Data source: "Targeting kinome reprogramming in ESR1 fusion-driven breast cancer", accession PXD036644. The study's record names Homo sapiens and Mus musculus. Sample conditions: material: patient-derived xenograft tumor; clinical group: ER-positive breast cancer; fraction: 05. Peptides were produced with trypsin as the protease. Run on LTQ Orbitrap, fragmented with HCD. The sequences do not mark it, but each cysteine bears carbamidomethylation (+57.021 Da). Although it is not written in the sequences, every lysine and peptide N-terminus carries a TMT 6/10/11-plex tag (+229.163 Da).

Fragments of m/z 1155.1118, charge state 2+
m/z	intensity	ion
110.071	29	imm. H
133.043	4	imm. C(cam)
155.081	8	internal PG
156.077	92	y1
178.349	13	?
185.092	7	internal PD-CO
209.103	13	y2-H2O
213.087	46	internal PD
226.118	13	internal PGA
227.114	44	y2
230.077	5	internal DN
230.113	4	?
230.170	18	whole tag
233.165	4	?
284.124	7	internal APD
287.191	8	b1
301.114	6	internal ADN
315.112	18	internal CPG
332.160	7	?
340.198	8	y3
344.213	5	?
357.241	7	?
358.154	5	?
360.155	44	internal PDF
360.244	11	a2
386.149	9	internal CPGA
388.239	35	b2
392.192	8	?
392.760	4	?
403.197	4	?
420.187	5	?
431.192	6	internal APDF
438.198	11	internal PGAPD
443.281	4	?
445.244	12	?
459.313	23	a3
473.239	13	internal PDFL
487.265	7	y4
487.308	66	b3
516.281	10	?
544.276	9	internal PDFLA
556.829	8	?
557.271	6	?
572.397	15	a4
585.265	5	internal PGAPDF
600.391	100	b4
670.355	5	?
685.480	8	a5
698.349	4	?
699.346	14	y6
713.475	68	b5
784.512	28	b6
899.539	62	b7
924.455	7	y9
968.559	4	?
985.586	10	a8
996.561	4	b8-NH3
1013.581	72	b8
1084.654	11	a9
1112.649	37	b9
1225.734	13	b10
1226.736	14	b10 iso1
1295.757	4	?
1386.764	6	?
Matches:
1. GTVLLADNVICPGAPDFLAH (0.99)
Modified residues: only the fixed ones
Elemental formula: C101[13C]4H166N25[15N]O30S
Intensity explained: 89%
Bonds covered: 16 of 19
Organism: Homo sapiens
Observed mass: 2308.209 Da
Order not fixed by the main ion series: P12-A14, P15-D16